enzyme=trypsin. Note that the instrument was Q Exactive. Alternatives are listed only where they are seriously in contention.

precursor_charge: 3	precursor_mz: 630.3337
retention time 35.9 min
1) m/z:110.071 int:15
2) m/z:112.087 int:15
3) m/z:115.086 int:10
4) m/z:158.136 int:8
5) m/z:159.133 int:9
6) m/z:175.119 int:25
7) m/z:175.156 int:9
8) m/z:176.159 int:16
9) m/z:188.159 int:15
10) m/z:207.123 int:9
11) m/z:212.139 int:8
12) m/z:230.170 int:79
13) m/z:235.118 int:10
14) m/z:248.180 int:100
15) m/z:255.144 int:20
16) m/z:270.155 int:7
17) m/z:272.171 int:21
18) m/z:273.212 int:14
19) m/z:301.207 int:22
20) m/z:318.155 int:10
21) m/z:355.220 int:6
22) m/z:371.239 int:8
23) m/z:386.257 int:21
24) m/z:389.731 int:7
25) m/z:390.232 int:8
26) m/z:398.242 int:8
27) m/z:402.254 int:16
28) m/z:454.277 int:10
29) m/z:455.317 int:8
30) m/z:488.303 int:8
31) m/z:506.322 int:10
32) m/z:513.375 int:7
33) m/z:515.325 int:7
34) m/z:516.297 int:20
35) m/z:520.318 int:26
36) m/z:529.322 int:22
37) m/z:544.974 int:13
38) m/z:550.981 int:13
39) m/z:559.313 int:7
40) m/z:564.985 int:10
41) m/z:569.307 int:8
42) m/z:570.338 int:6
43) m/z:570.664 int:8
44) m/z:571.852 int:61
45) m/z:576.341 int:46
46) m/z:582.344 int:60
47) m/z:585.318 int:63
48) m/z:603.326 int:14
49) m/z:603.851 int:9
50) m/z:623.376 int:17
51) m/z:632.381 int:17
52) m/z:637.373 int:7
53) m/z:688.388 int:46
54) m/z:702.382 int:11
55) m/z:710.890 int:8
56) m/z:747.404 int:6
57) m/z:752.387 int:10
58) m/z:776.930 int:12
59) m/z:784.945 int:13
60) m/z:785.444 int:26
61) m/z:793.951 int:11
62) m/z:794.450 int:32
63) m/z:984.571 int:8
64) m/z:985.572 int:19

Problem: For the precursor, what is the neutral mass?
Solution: A neutral mass of 1887.979 Da follows from (m/z − 1.00728) × 3.

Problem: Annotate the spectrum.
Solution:
ion	m/z
y1	175.119
y2	272.171
y3	371.239
y6	752.387
y8²⁺	603.851
b1	301.207
b2	402.254
b3	516.297
b6²⁺	569.307
y2-NH3	255.144
y4-CH4SO	454.277
y6-CH4SO	688.388
y8-CH4SO²⁺	571.852
b4-H3PO4	585.318
b6-H3PO4²⁺	520.318
b8-H3PO4²⁺	637.373
b9-H3PO4²⁺	710.890
a1	273.212
a3	488.303
immonium H	110.071
immonium R-NH3	112.087
intact tag	230.170

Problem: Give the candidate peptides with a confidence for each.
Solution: [+229.1629]-ATNS[+79.9663]PK[+229.1629]PHM[+15.9949]VPR
Confidence in the match: 99%

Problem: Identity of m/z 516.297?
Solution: m/z: 516.297 | Ion: b3 | Description: the first 3 residues (ATN), charge 1+

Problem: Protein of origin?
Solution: Ankyrin repeat domain-containing protein 17 (ANKRD17, O75179), residues 1937 to 1948.

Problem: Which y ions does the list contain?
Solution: y1, y2, y3, y6 and y8.